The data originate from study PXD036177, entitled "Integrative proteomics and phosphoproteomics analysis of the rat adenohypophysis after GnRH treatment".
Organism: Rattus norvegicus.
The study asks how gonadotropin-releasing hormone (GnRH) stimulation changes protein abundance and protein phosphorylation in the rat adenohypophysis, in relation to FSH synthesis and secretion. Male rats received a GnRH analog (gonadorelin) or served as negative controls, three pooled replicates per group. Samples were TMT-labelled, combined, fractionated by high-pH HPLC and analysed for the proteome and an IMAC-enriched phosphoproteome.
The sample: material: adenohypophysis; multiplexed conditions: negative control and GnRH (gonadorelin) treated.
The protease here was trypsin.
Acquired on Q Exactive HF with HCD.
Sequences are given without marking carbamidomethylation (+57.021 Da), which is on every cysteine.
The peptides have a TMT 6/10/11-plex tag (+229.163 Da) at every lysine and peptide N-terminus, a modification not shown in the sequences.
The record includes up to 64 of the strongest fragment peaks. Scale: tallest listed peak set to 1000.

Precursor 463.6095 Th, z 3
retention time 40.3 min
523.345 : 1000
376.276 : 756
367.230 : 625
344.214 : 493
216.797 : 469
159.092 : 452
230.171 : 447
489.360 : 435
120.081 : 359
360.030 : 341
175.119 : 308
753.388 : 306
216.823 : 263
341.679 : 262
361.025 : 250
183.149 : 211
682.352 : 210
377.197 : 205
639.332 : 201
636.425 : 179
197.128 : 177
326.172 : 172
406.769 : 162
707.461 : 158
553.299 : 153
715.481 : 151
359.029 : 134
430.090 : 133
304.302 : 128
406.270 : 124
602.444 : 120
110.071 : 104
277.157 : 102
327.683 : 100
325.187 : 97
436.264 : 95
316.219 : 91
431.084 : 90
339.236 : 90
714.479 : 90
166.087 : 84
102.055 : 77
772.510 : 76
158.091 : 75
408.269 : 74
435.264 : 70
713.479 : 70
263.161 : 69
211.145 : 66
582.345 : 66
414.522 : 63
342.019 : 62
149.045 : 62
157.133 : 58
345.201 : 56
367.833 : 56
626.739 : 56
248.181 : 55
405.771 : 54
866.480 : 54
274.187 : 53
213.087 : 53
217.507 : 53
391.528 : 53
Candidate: HWEAIFK [99%]
PTMs: only the fixed ones | Theoretical neutral mass: 1387.8018 Da | Explained intensity: 46% | Bond coverage: 6 of 6 | Protein's organism: Rattus norvegicus
Peak annotations: 102.06 [immonium E], 110.07 [immonium H], 120.08 [immonium F], 159.09 [immonium W], 230.17 [intact tag], 277.16 [b2++], 339.24 [a1], 341.68 [b3++], 367.23 [b1], 376.28 [y1], 377.20 [b4++], 523.35 [y2], 636.43 [y3], 682.35 [b3], 707.46 [y4], 753.39 [b4], 866.48 [b5]